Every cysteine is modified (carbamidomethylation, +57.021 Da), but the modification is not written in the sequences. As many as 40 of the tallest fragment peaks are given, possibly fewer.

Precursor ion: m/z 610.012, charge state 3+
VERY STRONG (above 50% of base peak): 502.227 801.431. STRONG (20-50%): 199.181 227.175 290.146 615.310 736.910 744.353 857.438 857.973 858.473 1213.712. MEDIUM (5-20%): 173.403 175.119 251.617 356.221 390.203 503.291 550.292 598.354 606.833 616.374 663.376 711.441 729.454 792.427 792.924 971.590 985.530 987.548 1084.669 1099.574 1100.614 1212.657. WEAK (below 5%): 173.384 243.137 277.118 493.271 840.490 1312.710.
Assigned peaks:
175.119 y1 +R
290.146 y2 +D
502.227 y4 +PD
251.617 y4^2+
615.310 y5 +I
744.353 y6 +E
857.438 y7 +L
985.530 y8 +K
493.271 y8^2+
1099.574 y9 +N
550.292 y9^2+
1212.657 y10 +L
606.833 y10^2+
663.376 y11^2+ +L
736.910 y12^2+ +F
801.431 y13^2+ +E
857.973 y14^2+ +L
227.175 b2 +IL
356.221 b3 +E
503.291 b4 +F
616.374 b5 +L
729.454 b6 +L
971.590 b8 +NK
1084.669 b9 +L
1213.712 b10 +E
792.427 y13-H2O^2+
792.924 y13-NH3^2+
711.441 b6-H2O
199.181 a2
277.118 int. EF
390.203 int. LEF
858.473 y14^2+ isotope
Matches:
  ILEFLLNKLEIPDDR, probability 99%
Modifications: none; Monoisotopic mass: 1827.0142 Da; Intensity explained: 93%; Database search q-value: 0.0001; Organism: Ferrimicrobium acidiphilum; Residues whose order the peaks leave open: P12-D13

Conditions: Taxon: Ferrimicrobium acidiphilum DSM 19497. Digestion of the proteins employed trypsin. The instrument in this experiment was Orbitrap Fusion; ions were fragmented by HCD.